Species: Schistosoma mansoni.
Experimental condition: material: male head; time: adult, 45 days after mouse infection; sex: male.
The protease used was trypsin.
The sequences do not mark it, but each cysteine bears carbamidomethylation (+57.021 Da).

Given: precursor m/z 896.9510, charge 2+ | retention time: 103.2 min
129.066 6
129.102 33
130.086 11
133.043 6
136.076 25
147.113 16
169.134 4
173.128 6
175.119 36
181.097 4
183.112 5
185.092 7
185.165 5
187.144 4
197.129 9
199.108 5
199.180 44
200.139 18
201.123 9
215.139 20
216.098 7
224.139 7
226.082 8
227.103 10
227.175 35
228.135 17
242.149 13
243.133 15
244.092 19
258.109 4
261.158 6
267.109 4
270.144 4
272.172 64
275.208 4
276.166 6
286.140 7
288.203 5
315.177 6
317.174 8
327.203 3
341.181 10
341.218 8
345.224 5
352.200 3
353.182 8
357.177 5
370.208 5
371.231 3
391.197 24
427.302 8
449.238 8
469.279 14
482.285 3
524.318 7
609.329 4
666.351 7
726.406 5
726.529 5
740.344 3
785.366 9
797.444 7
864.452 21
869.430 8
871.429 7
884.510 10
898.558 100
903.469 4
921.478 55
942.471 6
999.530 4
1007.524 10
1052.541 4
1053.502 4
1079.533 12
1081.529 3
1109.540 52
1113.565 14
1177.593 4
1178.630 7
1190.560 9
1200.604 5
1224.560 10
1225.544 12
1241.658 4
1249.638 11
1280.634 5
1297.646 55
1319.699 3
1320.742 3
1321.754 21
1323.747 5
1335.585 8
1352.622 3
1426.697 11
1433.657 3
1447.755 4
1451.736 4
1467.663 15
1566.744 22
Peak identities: y1 +R (175.119); y2 +T (276.166); y5 +GYI (609.329); y6 +G (666.351); y8 +PT (864.452); y9 +G (921.478); y11 +GM (1109.540); y12 +N[Deamidated] (1224.560); y13 +Q (1352.622); y14 +D (1467.663); y15 +V (1566.744); b2 +II (227.175); y9-H2O (903.469); y13-NH3 (1335.585); a2 (199.180); internal TGG (216.098); internal GGYI (391.197); immonium Y (136.076)
What it could be:
1. IIVDQN[Deamidated]GMGPTGGYITR: very high
PTMs: deamidation on N6
Precursor mass error: +2.7 ppm
Matched intensity: 31%
Order not fixed by the main ion series: G7-M8, P10-T11, G13-I15